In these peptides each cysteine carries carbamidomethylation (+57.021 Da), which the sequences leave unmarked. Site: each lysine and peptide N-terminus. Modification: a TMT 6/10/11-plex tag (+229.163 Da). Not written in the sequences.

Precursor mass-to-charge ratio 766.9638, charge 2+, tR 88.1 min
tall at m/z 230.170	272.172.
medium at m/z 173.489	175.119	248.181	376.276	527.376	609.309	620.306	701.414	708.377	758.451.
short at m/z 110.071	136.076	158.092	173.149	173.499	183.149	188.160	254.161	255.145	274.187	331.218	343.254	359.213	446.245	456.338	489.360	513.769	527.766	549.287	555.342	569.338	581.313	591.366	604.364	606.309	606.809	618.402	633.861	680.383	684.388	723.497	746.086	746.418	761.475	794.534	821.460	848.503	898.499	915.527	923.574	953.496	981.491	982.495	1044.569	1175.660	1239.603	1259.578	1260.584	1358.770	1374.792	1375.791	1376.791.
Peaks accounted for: y1 +K at 376.276; y2 +I at 489.360; y3 +E at 618.402; b6 at 915.527; b7 +E at 1044.569; b6-NH3 at 898.499; precursor-NH3²⁺ at 758.451; intact tag at 230.170
Ranked matches:
1. GPIRFDEIK: 90%
PTMs: only the fixed ones
Molecular formula: C65[13C]8H119N15[15N]2O18
Error: +0.2 ppm
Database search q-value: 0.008
Order taken from the database: G1-D6
Probable co-eluting peptide: ESYVLCYDPR (2+, m/z 765.88): y1 at 175.119; y2 at 272.172; b2 at 446.245; b3 at 609.309; b4 at 708.377; b5 at 821.460; b6 at 981.491; b8 at 1259.578

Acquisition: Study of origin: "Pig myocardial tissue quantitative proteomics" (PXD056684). The sample derives from Sus scrofa domesticus. The sample: strain: Large White; material: myocardial tissue. The proteins underwent trypsin digestion. Instrument: Orbitrap Fusion; fragmentation: HCD.